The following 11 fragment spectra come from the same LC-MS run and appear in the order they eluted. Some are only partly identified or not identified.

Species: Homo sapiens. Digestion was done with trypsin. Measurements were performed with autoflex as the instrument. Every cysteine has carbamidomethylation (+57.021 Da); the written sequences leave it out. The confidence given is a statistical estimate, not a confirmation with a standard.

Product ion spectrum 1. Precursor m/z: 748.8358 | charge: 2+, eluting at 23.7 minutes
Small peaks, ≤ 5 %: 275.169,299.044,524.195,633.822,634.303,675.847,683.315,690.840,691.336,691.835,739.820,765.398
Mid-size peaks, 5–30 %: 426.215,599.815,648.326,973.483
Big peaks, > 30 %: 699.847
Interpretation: MS[Phospho]PKPELTEEQK
Reliability: 0.90
Runners-up: none
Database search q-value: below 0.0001 | Order not fixed by the main ion series: P3-K4, P5-L7, T8-E10, Q11-K12
Fragment assignments: y2 at 275.169 | y5 at 634.303 | y8 at 973.483 | y10++ at 599.815 | y11++ at 683.315 | b2 at 299.044 | b4 at 524.195 | b4-H3PO4 at 426.215 | b7-H3PO4 at 765.398 | p-H3PO4++ at 699.847 | p-H2O++ at 739.820

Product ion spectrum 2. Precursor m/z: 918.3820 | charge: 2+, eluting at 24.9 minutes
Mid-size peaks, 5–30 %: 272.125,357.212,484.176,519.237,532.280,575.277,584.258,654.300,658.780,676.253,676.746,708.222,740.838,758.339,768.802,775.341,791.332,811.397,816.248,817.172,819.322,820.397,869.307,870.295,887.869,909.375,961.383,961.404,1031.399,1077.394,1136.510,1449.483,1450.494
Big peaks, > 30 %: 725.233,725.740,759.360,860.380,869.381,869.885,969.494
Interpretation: TSS[Phospho]KESS[Phospho]PIPSPTSDR
Reliability: 0.60
Runners-up: TSS[Phospho]KES[Phospho]SPIPSPTSDR (0.10); T[Phospho]SSKESS[Phospho]PIPSPTSDR (0.05); TSSKES[Phospho]S[Phospho]PIPSPTSDR (0.05)
The peaks do not settle the modification site.
Fragment assignments (best match): y5 at 575.277 | y7 at 759.360 | y9 at 969.494 | y10 at 1136.510 | y13++ at 740.838 | b4 at 484.176 | b9 at 1077.394 | y14-H3PO4++ at 775.341 | p-H3PO4++ at 869.381 | p-H2O++ at 909.375 | p-H3PO4++ isotope at 869.885

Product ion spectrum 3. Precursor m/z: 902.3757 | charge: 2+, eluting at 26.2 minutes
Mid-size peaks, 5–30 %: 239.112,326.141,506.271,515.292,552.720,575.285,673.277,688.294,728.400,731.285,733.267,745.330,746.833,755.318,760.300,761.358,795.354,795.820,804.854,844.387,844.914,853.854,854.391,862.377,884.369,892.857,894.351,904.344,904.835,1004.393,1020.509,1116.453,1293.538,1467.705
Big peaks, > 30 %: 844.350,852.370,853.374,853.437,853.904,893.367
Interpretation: THSTSSSLGSGES[Phospho]PFSR
Reliability: 0.90
Runners-up: none
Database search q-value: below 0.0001 | Order not fixed by the main ion series: T1-H2, T4-S7, L8-E12, P14-R17
Fragment assignments: y4 at 506.271 | y5 at 673.277 | y10 at 1116.453 | b2 at 239.112 | b3 at 326.141 | b7 at 688.294 | y5-H3PO4 at 575.285 | y7-H3PO4 at 761.358 | y14-NH3++ at 731.285 | p-H2O++ at 893.367

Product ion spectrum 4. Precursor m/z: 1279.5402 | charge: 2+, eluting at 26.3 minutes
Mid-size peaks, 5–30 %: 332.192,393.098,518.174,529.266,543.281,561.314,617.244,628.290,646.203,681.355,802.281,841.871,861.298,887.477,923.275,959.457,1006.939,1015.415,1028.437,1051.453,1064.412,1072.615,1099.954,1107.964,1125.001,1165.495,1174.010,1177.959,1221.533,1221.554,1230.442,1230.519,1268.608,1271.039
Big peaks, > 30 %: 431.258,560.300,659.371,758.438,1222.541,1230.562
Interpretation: VDEDSAEDTQS[Phospho]NDGKEVVEVGQK
Reliability: 0.75
Runners-up: VDEDSAEDT[Phospho]QSNDGKEVVEVGQK (0.20)
The peaks do not settle the modification site.
Fragment assignments (best match): y3 at 332.192 | y4 at 431.258 | y5 at 560.300 | y6 at 659.371 | y7 at 758.438 | y8 at 887.477 | y18++ at 1006.939 | y20++ at 1107.964 | b6 at 617.244 | b8 at 861.298 | b19++ at 1064.412 | y5-NH3 at 543.281 | b19-H3PO4++ at 1015.415 | p-H3PO4++ at 1230.562 | p-NH3++ at 1271.039

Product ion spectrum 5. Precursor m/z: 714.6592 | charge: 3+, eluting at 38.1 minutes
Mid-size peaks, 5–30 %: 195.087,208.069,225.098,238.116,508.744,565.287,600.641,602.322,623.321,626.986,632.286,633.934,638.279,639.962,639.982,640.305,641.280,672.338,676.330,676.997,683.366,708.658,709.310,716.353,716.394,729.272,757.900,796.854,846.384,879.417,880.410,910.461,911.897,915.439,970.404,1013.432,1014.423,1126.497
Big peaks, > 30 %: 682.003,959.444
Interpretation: SHPEVSIEHLGQVVQCS[Phospho]R
Reliability: 0.90
Runners-up: none
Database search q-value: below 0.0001 | Order not fixed by the main ion series: S1-H2, P3-E4, S6-E8, G11-V13, V14-R18
Fragment assignments: y5 at 729.272 | y8 at 1013.432 | y9 at 1126.497 | y10++ at 632.286 | y13++ at 796.854 | y14++ at 846.384 | y16++ at 959.444 | y16+++ at 639.962 | b2 at 225.098 | b8 at 879.417 | b9++ at 508.744 | b10++ at 565.287 | y8-H3PO4 at 915.439 | y16-H3PO4++ at 910.461 | p-H3PO4+++ at 682.003 | p-H2O+++ at 708.658

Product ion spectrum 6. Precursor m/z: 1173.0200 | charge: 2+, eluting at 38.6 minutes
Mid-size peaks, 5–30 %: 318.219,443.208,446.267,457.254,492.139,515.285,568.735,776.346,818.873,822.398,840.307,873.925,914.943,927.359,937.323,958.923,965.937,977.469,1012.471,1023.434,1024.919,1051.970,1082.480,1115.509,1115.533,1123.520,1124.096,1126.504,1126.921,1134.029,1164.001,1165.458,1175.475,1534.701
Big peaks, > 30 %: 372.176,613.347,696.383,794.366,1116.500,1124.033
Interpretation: IEEIKT[Phospho]PDSFEESQGEEIGK
Reliability: 0.90
Runners-up: none
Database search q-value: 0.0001 | Order not fixed by the main ion series: I4-K5, P7-E16, E17-K20
Fragment assignments: y4 at 446.267 | y14++ at 776.346 | y18++ at 1051.970 | y19++ at 1116.500 | b3 at 372.176 | b5 at 613.347 | b6 at 794.366 | b6-H3PO4 at 696.383 | b17-H3PO4++ at 965.937 | p-H3PO4++ at 1124.033 | p-H2O++ at 1164.001

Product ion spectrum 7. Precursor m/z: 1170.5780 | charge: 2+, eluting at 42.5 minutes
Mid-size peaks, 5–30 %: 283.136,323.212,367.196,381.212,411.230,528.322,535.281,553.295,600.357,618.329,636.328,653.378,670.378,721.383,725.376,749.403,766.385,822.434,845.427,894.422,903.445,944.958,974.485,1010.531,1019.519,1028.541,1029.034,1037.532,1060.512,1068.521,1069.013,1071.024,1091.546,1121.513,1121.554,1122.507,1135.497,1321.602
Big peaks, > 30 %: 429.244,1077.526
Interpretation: SVPPATPATPTS[Phospho]PATVDAAVPGAGK
Reliability: 0.55
Runners-up: SVPPATPATPTSPAT[Phospho]VDAAVPGAGK (0.20); SVPPATPATPT[Phospho]SPATVDAAVPGAGK (0.10)
The peaks do not settle the modification site.
Fragment assignments (best match): y5 at 429.244 | y6 at 528.322 | y8 at 670.378 | y19++ at 894.422 | y20++ at 944.958 | y23++ at 1077.526 | b4 at 381.212 | b6 at 553.295 | b8 at 721.383 | b9 at 822.434 | y19-H3PO4++ at 845.427 | y23-H3PO4++ at 1028.541 | y23-H2O++ at 1068.521 | y23-NH3++ at 1069.013 | b6-H2O at 535.281 | internal-PPAT at 367.196 | y23-H3PO4++ isotope at 1029.034

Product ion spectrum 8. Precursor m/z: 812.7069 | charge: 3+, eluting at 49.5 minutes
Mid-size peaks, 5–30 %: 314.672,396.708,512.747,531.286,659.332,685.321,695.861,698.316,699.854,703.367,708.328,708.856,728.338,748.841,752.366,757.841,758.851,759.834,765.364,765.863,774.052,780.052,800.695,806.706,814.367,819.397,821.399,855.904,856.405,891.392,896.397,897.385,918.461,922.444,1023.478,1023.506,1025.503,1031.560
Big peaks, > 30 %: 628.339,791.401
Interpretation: KDLYANNVLS[Phospho]GGTTMYPGIADR
Reliability: 0.70
Runners-up: KDLYANNVLSGGT[Phospho]TMYPGIADR (0.15)
The peaks do not settle the modification site.
Fragment assignments (best match): y5 at 531.286 | y6 at 628.339 | y6++ at 314.672 | y7 at 791.401 | y8 at 922.444 | y9 at 1023.506 | y14++ at 759.834 | b7 at 819.397 | b8 at 918.461 | b9 at 1031.560 | b14++ at 757.841 | b13-H2O++ at 698.316 | b14-H3PO4++ at 708.856 | b14-H2O++ at 748.841 | b15-H2O++ at 814.367 | b16-H3PO4++ at 855.904 | b16-NH3++ at 896.397 | p-H3PO4+++ at 780.052 | p-H2O+++ at 806.706 | b16-H3PO4++ isotope at 856.405

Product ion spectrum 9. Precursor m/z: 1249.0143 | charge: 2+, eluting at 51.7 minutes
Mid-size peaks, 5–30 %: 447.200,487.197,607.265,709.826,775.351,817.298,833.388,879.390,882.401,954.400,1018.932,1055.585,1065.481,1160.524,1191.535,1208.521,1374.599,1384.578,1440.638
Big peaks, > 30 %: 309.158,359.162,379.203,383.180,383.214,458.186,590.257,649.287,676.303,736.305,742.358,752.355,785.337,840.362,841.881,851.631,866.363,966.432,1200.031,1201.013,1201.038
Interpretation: [Gln->pyro-Glu]-QLEEERNS[Phospho]LQDQLDEEMEAK
Reliability: 0.60
Runners-up: none
Fragment assignments: y5 at 607.265 | y6 at 736.305 | b7 at 882.401 | y5-NH3 at 590.257 | p-H3PO4++ at 1200.031

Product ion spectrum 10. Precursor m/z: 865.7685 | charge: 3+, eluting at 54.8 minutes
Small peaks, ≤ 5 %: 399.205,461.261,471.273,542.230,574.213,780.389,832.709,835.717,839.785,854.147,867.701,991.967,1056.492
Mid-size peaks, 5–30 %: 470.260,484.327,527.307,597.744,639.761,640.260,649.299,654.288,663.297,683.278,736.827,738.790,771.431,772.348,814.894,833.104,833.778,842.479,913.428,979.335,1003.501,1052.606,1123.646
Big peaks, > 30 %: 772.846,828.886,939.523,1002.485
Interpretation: RRGS[Phospho]SGSVDETLFALPAASEPVIR
Reliability: 0.25
Runners-up: RRGSS[Phospho]GSVDETLFALPAASEPVIR (0.25); RRGSSGS[Phospho]VDETLFALPAASEPVIR (0.20); RRGSSGSVDET[Phospho]LFALPAASEPVIR (0.15)
The peaks do not settle the modification site.
Fragment assignments (best match): y4 at 484.327 | y7 at 771.431 | y8 at 842.479 | y9 at 939.523 | y9++ at 470.260 | y10 at 1052.606 | y11 at 1123.646 | b12++ at 663.297 | b13++ at 736.827 | b14++ at 772.348 | b15++ at 828.886 | b19++ at 991.967 | b20++ at 1056.492 | y9-H2O++ at 461.261 | b11-H2O++ at 597.744 | b12-H2O++ at 654.288 | p-H3PO4+++ at 833.104 | b14++ isotope at 772.846

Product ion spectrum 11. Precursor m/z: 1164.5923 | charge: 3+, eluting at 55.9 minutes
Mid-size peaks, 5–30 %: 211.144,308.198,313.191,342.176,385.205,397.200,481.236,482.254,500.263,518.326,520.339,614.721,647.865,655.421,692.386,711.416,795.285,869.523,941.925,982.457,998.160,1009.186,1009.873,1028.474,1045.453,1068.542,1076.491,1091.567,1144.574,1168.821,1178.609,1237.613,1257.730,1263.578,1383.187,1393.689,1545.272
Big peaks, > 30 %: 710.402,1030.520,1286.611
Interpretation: TSTLPPLPLPPLLPGDDDM[Oxidation]DS[Phospho]PKETLPSKPVK
Reliability: 0.45
Runners-up: TSTLPPLPLPPLLPGDDDM[Oxidation]DSPKET[Phospho]LPSKPVK (0.10)
The peaks do not settle the modification site.
Fragment assignments (best match): y6 at 655.421 | y16++ at 941.925 | y19++ at 1076.491 | y23++ at 1286.611 | y28++ at 1545.272 | b5 at 500.263 | b7 at 710.402 | y23-H3PO4++ at 1237.613 | y25-NH3++ at 1383.187 | b4-H2O at 385.205 | b5-H2O at 482.254 | b7-H2O at 692.386 | internal-LPP at 308.198